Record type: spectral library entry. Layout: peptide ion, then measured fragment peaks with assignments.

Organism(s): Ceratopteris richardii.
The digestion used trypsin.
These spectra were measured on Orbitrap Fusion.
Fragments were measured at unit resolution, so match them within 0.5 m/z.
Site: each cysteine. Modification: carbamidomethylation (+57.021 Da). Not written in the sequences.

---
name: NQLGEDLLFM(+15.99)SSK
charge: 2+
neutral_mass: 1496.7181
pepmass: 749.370
ms2:
- [356.12, 92, "b3"]
- [385.07, 102, "a4"]
- [403.14, 93]
- [457.95, 83]
- [468.05, 106, "y4"]
- [548.36, 262]
- [551.17, 157]
- [601.16, 86]
- [615.08, 249, "y5"]
- [616.21, 114, "y5 M+1"]
- [628.11, 95, "y11^2"]
- [636.07, 91]
- [654.06, 316]
- [664.19, 174]
- [665.34, 99]
- [682.95, 282]
- [684.01, 90]
- [691.26, 99]
- [697.24, 81]
- [706.05, 95]
- [706.99, 187]
- [709.38, 113]
- [717.31, 110]
- [718.29, 79]
- [723.42, 111]
- [728.24, 196, "y6"]
- [729.30, 106, "y6 M+1"]
- [731.30, 306]
- [732.20, 416]
- [733.10, 92]
- [734.10, 84]
- [737.80, 155]
- [738.91, 114]
- [740.40, 999, "parent-H2O^2"]
- [741.15, 679, "parent-NH3^2"]
- [777.27, 215]
- [778.47, 107]
- [835.24, 129]
- [839.92, 81]
- [841.09, 99]
- [866.21, 84, "b8-NH3"]
- [927.64, 100]
- [940.28, 125]
- [941.27, 121]
- [948.24, 105]
- [956.31, 161, "y8"]
- [1013.28, 93, "b9-NH3"]
- [1041.32, 117]
- [1042.29, 88]
- [1086.22, 82]
- [1095.30, 872]
- [1096.26, 589]
- [1097.29, 259]
- [1142.21, 392, "y10"]
- [1143.27, 223, "y10 M+1"]
- [1144.25, 174]
- [1156.26, 123]
- [1157.31, 168]
- [1243.30, 177]
- [1244.25, 161]
- [1255.38, 349, "y11"]
- [1256.30, 267, "y11 M+1"]
- [1257.30, 133]
- [1314.32, 78]
Confidence: secure, 98%

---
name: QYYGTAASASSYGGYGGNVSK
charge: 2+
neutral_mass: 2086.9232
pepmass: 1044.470
ms2:
- [322.45, 204]
- [446.49, 158]
- [477.24, 207]
- [484.30, 168]
- [561.45, 170, "y6"]
- [648.40, 263]
- [649.34, 272]
- [667.28, 423, "y14^2 or b6-NH3"]
- [721.27, 162]
- [738.23, 165, "b7-NH3"]
- [782.71, 166]
- [786.46, 254]
- [838.37, 420, "y9"]
- [839.23, 169, "y9 M+1"]
- [845.22, 237]
- [877.33, 159]
- [889.86, 210, "y19-H2O^2"]
- [895.24, 234, "b9-H2O"]
- [899.33, 349, "y19^2"]
- [929.21, 161]
- [948.60, 283]
- [980.44, 309, "y20^2"]
- [982.46, 167, "b10-H2O"]
- [996.77, 177]
- [998.42, 188]
- [999.12, 372]
- [1000.28, 319]
- [1001.06, 183]
- [1002.45, 225]
- [1005.31, 188]
- [1006.35, 170]
- [1007.33, 496]
- [1008.22, 171]
- [1009.33, 420]
- [1012.53, 163]
- [1013.58, 262]
- [1016.93, 181]
- [1017.87, 204]
- [1020.00, 870]
- [1020.67, 568]
- [1024.68, 363]
- [1026.61, 999]
- [1027.39, 177]
- [1040.36, 165]
- [1057.33, 323]
- [1086.72, 206]
- [1138.90, 184]
- [1175.66, 228, "y12"]
- [1176.52, 234]
- [1214.62, 351]
- [1243.80, 427]
- [1246.81, 580]
- [1248.49, 215]
- [1250.57, 166, "b12"]
- [1333.61, 809, "y14"]
- [1334.50, 409, "y14 M+1"]
- [1396.88, 241]
- [1404.55, 266, "y15"]
- [1405.52, 553]
- [1406.48, 315]
- [1475.59, 636, "y16"]
- [1528.74, 199]
- [1576.93, 184]
- [1924.88, 163]
Confidence: secure, 99%

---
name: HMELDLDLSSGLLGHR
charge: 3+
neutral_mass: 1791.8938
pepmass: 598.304
ms2:
- [242.21, 88]
- [288.16, 89]
- [369.20, 105, "y3"]
- [417.25, 216]
- [418.27, 70]
- [447.39, 108]
- [449.67, 50]
- [450.51, 62]
- [470.33, 73, "y9^2"]
- [482.28, 75, "y4"]
- [484.36, 55, "b8^2"]
- [511.72, 73]
- [517.08, 140]
- [518.00, 52]
- [530.39, 152]
- [531.38, 90]
- [534.66, 72]
- [550.89, 101]
- [554.26, 62]
- [562.34, 47, "b10-H2O^2"]
- [576.42, 58]
- [580.41, 143]
- [581.37, 104]
- [584.54, 92, "y11^2"]
- [586.19, 113]
- [586.85, 99]
- [588.91, 162]
- [589.82, 82]
- [619.88, 59]
- [631.56, 122]
- [632.40, 79]
- [637.92, 56]
- [652.32, 97, "y6"]
- [653.34, 47, "y6 M+1"]
- [688.03, 209]
- [688.99, 85]
- [695.32, 65]
- [705.09, 53]
- [730.41, 79]
- [731.38, 57]
- [739.42, 92, "y7 or b6"]
- [752.66, 83]
- [753.57, 110]
- [754.63, 112]
- [763.08, 131, "y14^2"]
- [766.69, 87]
- [775.64, 999]
- [776.51, 514]
- [777.45, 58]
- [784.53, 60]
- [809.62, 60]
- [826.36, 129, "y8"]
- [828.59, 94, "y15^2"]
- [854.41, 140, "b7"]
- [855.38, 57, "b7 M+1"]
- [876.45, 59]
- [893.47, 97]
- [894.51, 60]
- [898.42, 58]
- [899.47, 67]
- [900.51, 71]
- [949.45, 65, "b8-H2O"]
- [950.44, 74]
- [1263.51, 59]
Confidence: secure, 99%

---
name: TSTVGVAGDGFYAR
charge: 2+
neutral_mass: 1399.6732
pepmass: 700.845
ms2:
- [358.20, 171]
- [409.25, 145, "y3"]
- [414.16, 143]
- [429.19, 248]
- [446.29, 124, "b5"]
- [509.14, 159]
- [527.22, 490, "b6-H2O"]
- [528.21, 160, "b6-H2O M+1"]
- [537.24, 142]
- [539.29, 155, "y4-NH3"]
- [554.30, 235]
- [555.32, 174]
- [556.20, 257, "y4"]
- [580.17, 118]
- [588.64, 179]
- [589.48, 209]
- [598.29, 233, "b7-H2O"]
- [604.11, 142]
- [613.38, 124, "y5"]
- [614.63, 124]
- [615.29, 234]
- [616.27, 247, "b7"]
- [621.56, 167]
- [625.55, 113]
- [636.39, 302]
- [637.41, 232]
- [653.39, 239]
- [654.30, 115]
- [655.30, 210, "b8-H2O"]
- [673.07, 192]
- [674.42, 119]
- [677.48, 126]
- [679.81, 160]
- [681.35, 124]
- [682.52, 324]
- [683.32, 742]
- [689.24, 137]
- [690.49, 163]
- [691.68, 999, "parent-H2O^2"]
- [692.35, 673]
- [728.44, 313, "y6"]
- [729.39, 160, "y6 M+1"]
- [746.35, 487]
- [747.37, 463]
- [748.40, 197]
- [768.26, 177]
- [785.31, 599, "y7"]
- [786.38, 330, "y7 M+1"]
- [827.45, 174, "b10-H2O"]
- [845.46, 458, "b10"]
- [846.44, 433]
- [847.47, 177]
- [856.42, 620, "y8"]
- [857.33, 387, "y8 M+1"]
- [874.42, 688]
- [875.38, 153]
- [882.56, 211]
- [883.37, 221]
- [955.34, 195, "y9"]
- [958.72, 171]
- [987.67, 170]
- [988.47, 186]
- [1012.48, 382, "y10"]
- [1013.50, 237, "y10 M+1"]
Confidence: secure, 99%

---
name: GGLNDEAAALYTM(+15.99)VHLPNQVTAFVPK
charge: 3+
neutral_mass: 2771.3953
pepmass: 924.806
ms2:
- [569.26, 71, "b6-NH3"]
- [639.29, 73, "b7-H2O"]
- [640.33, 74]
- [670.47, 60]
- [671.42, 54]
- [675.77, 56]
- [711.29, 73, "b8-NH3"]
- [725.58, 64, "y13^2"]
- [728.33, 87, "b8"]
- [759.45, 62]
- [761.36, 58, "y7"]
- [772.43, 52]
- [781.41, 61, "b9-H2O"]
- [782.40, 88, "b9-NH3"]
- [799.32, 247, "b9"]
- [831.58, 57]
- [832.53, 67]
- [836.01, 49]
- [849.65, 380, "y15^2"]
- [850.44, 95]
- [859.30, 49]
- [892.57, 48]
- [893.47, 49]
- [894.42, 99, "b10-H2O"]
- [895.46, 97]
- [898.32, 72]
- [899.21, 55]
- [903.63, 83]
- [907.22, 117]
- [908.35, 61]
- [912.34, 124, "b10"]
- [913.36, 165]
- [987.73, 637, "y17^2"]
- [988.60, 291]
- [991.38, 65]
- [1023.27, 903, "y18^2"]
- [1024.17, 389]
- [1056.16, 53, "b20^2"]
- [1058.86, 999, "y19^2"]
- [1059.65, 491]
- [1061.93, 60]
- [1064.68, 48]
- [1075.70, 74]
- [1087.60, 58]
- [1088.53, 75]
- [1089.64, 137]
- [1094.32, 810, "y20^2"]
- [1095.19, 338]
- [1100.59, 193, "y10"]
- [1101.64, 124, "y10 M+1"]
- [1158.84, 351, "y21^2"]
- [1159.58, 140, "b12-NH3"]
- [1201.74, 71]
- [1202.83, 79]
- [1213.71, 48, "y11"]
- [1214.64, 48]
- [1216.34, 387, "y22^2"]
- [1217.09, 117]
- [1257.24, 53]
- [1265.33, 124, "b24^2"]
- [1273.36, 204, "y23^2"]
- [1274.28, 133]
- [1330.72, 50]
- [1617.76, 51]
Confidence: secure, 99%